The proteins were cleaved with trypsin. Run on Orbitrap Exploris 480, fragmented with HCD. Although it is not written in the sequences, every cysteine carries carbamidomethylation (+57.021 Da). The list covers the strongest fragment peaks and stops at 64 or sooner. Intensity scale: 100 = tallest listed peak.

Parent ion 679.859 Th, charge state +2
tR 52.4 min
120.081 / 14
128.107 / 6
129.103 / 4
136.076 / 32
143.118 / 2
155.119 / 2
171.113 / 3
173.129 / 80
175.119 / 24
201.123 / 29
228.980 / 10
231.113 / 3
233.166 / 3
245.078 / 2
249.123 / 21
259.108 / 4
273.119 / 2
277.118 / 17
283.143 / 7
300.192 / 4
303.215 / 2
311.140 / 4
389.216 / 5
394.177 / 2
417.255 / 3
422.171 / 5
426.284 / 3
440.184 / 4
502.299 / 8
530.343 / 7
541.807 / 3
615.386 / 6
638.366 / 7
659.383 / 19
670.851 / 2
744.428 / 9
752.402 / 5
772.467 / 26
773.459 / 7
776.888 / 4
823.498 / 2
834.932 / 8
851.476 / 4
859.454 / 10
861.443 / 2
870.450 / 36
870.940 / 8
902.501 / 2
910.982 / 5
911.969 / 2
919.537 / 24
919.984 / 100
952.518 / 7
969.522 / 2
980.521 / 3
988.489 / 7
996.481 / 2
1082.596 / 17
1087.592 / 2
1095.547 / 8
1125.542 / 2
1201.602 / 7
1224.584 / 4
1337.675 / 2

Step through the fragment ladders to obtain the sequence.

The precursor has m/z 679.859 and charge 2+, which gives a neutral mass of 1357.703 Da.

Reading the y ions from the C-terminus, with water plus a proton (19.018) as the start:
y1 175.119: +156.101 = R
y2 303.215: +128.096 = K
y3 417.255: +114.040 = N
y4 530.343: +113.088 = L/I
y5 659.383: +129.040 = E
y6 772.467: +113.084 = L/I
y7 919.537: +147.070 = F
y8 1082.596: +163.059 = Y
Difference between MH+ and the last y ion: 276.11 = a gap that fits E + F (order open)

b series, N-terminal residue first, counted from a proton (1.007):
b2 277.118: +276.111 = a gap that fits E + F (order open)
b3 440.184: +163.066 = Y

From these steps alone: <276.111>YFLELNKR. L is written for L/I.

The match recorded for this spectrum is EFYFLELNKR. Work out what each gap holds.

276.111 = EF (calculated 276.111)
Peptide mass: 1357.703 Da (calculated).

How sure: 0.90
Competing matches: EFYFLEINKR (confidence 0.10)
Ions assigned, taking the likeliest candidate: 175.119 [y1]; 303.215 [y2]; 417.255 [y3]; 530.343 [y4]; 659.383 [y5]; 772.467 [y6]; 919.537 [y7]; 1082.596 [y8]; 541.807 [y8^2]; 277.118 [b2]; 440.184 [b3]; 902.501 [y7-NH3]; 259.108 [b2-H2O]; 422.171 [b3-H2O]; 249.123 [a2]; 670.851 [precursor-H2O^2]; 120.081 [imm. F]; 136.076 [imm. Y]